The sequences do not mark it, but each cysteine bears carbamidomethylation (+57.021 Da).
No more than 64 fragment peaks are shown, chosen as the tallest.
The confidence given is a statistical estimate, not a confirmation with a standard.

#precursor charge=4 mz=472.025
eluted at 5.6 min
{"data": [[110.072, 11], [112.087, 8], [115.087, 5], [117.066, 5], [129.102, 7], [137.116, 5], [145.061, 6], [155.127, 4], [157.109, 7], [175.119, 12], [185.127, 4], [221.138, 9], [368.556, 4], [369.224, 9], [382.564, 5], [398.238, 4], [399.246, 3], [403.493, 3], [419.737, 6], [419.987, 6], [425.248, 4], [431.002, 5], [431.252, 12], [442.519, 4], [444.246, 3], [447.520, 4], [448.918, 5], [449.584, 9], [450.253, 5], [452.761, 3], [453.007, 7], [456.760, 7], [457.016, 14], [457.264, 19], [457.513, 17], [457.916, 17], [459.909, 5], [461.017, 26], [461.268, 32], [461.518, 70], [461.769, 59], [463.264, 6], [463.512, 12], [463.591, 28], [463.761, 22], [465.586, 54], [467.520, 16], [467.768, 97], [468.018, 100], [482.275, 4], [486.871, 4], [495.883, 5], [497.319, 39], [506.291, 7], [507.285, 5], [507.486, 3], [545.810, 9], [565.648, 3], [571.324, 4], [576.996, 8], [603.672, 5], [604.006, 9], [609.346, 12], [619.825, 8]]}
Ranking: {"RQRPTRPPRQDKPPR": "99%"}
Modified residues: none
Molecular formula: C79H137N33O21
Calculated mass: 1884.0667 Da
Bonds covered: 8 of 14
Observed mass: 1884.071 Da
Stretches of unproven order: Q2-R3, P4-R6, P7-R9
Peaks accounted for: {"112.087": "imm. R-NH3", "157.109": "y1-H2O+", "175.119": "y1+", "221.138": "b3++", "369.224": "y3+", "382.564": "b9+++", "398.238": "b6++", "425.248": "b10+++", "463.591": "b11+++", "467.520": "p-H2O++++", "467.768": "p-NH3++++", "468.018": "p-NH3++++ 13C", "482.275": "y12+++", "497.319": "y4+", "506.291": "b12+++", "545.810": "y9++", "576.996": "y14+++"}

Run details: Source organism: Homo sapiens. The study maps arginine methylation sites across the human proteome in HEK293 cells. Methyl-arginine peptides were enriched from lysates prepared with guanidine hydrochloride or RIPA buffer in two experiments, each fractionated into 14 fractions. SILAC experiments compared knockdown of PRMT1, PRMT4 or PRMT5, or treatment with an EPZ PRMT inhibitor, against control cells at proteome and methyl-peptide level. The sample: strain: HEK293; material: cells; method: SILAC labelling; fraction: 06. The proteins were cleaved with trypsin. The peptide ions were fragmented by HCD.